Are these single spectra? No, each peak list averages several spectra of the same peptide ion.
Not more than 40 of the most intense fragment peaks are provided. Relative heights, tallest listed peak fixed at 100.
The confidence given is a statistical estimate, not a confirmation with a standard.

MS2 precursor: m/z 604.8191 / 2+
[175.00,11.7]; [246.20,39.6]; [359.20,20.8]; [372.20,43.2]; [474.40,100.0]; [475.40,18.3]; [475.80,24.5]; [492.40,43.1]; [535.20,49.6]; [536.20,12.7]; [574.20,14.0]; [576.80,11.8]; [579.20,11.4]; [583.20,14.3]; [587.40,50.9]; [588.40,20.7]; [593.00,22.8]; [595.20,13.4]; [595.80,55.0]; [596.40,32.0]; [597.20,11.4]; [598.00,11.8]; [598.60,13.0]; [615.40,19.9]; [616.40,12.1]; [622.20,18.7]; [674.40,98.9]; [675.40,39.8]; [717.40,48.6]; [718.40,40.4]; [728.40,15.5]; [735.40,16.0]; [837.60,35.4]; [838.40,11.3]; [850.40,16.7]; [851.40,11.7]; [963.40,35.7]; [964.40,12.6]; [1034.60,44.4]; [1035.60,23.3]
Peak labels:
175.00,y1
246.20,y2
359.20,y3
372.20,b3
474.40,y4
475.40,y4 isotope
475.80,y8²⁺
535.20,b4
536.20,b4 isotope
587.40,y5
588.40,y5 isotope
595.80,precursor-H2O²⁺
622.20,b5
674.40,y6
675.40,y6 isotope
717.40,b6-H2O
735.40,b6
837.60,y7
838.40,y7 isotope
850.40,b7
851.40,b7 isotope
963.40,b8
964.40,b8 isotope
1034.60,b9
1035.60,b9 isotope
Assignment: Q(-17.03)FIYSLDLAR
Certainty: 99%
Formula: C57H85N13O16; Calculated monoisotopic mass: 1207.6237 Da; Intensity explained: 75%; Order not fixed by the main ion series: Q1-F2

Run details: The sample derives from Danio rerio. Peptides were fragmented with CID. Low-resolution MS/MS; allow 0.5 m/z on fragment masses.